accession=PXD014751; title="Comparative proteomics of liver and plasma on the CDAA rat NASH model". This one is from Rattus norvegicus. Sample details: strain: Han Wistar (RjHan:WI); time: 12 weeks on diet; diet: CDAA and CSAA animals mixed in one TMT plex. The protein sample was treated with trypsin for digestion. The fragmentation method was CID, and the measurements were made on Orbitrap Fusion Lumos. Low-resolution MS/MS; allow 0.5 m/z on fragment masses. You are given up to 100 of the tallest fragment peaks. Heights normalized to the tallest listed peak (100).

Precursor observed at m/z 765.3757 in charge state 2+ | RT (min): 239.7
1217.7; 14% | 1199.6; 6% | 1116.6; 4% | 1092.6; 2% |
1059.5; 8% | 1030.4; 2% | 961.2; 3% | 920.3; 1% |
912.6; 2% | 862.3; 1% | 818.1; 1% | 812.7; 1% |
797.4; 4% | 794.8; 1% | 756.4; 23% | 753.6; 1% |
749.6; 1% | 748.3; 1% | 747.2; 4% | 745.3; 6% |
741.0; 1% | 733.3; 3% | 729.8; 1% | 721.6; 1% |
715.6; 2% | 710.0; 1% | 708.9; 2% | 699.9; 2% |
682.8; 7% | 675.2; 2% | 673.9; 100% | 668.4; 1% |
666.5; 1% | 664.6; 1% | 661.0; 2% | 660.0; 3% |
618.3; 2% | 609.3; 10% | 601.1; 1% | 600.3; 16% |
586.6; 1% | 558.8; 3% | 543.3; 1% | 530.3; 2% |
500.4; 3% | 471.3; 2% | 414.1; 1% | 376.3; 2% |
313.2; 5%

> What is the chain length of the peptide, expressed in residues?
Number of residues: 12.

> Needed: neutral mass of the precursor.
1528.737 Da, from (m/z − 1.00728) × 2.

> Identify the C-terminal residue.
Phenylalanine, written F.

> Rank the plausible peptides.
1. [+229.1629]-VGNPAEDFGTFF	confident

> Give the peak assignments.
313.2 is y2, 471.3 is y4, 500.4 is b3, 600.3 is y5-H2O, 618.3 is y5, 733.3 is y6, 756.4 is p-H2O²⁺, 797.4 is b6, 912.6 is b7, 1030.4 is y9, 1059.5 is b8, 1116.6 is b9, 1199.6 is b10-H2O, 1217.7 is b10

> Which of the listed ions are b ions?
b3, b6, b7, b8, b9 and b10.

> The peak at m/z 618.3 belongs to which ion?
It is y5 at m/z 618.3: the last 5 residues (FGTFF), charge 1+.

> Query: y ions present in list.
y2, y4, y5, y6 and y9.